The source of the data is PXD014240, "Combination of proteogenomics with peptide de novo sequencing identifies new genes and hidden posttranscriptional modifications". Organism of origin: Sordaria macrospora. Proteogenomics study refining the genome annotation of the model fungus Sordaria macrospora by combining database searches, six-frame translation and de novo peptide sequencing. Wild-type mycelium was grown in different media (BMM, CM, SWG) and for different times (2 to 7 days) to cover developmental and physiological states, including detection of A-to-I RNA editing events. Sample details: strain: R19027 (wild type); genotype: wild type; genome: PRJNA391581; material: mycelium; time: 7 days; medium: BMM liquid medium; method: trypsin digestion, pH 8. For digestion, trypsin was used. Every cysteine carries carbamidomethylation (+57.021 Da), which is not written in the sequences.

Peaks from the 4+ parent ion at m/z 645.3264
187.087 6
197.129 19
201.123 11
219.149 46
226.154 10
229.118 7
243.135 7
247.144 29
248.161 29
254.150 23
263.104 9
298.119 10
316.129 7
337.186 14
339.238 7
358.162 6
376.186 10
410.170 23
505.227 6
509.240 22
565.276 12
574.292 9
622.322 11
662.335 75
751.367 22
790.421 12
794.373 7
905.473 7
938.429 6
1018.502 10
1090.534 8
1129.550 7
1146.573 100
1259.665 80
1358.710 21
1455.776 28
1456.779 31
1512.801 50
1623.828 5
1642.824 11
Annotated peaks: y2+ +TK (248.161) | y5+ +TSE (565.276) | y6+ +P (662.335) | y7+ +K (790.421) | y9+ +NN (1018.502) | y11+ +GA (1146.573) | y12+ +L (1259.665) | y13+ +V (1358.710) | y14+ +P (1455.776) | y15+ +G (1512.801) | b2+ +VF (247.144) | b4+ +FD (509.240) | b5+ +I (622.322) | b6+ +E (751.367) | y11-NH3+ (1129.550) | y16-H2O+ (1623.828) | a2+ (219.149) | internal-PV (197.129) | internal-DI-CO (201.123) | internal-KP (226.154) | internal-DI (229.118) | internal-IE (243.135) | internal-GPV (254.150) | internal-FD (263.104) | internal-EW-H2O (298.119) | internal-EW (316.129) | internal-DIE (358.162) | internal-FDI (376.186) | internal-FFD (410.170) | internal-FDIE (505.227) | y14+ M+1 (1456.779)
Interpretation: VFFDIEWEGPVLGANNKPTSETK
Confidence: 99%
Also possible: none found
Modified residues: none; Elemental formula: C118H176N28O37; Bond coverage: 14 of 22; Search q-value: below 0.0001; Protein: Peptidyl-prolyl cis-trans isomerase (SMACR_01404, A0A8S8ZUD7); Measured neutral mass: 2577.276 Da; Order not shown by the fragments: V1-F2, F3-D4, W7-E8, G13-A14, T19-E21, T22-K23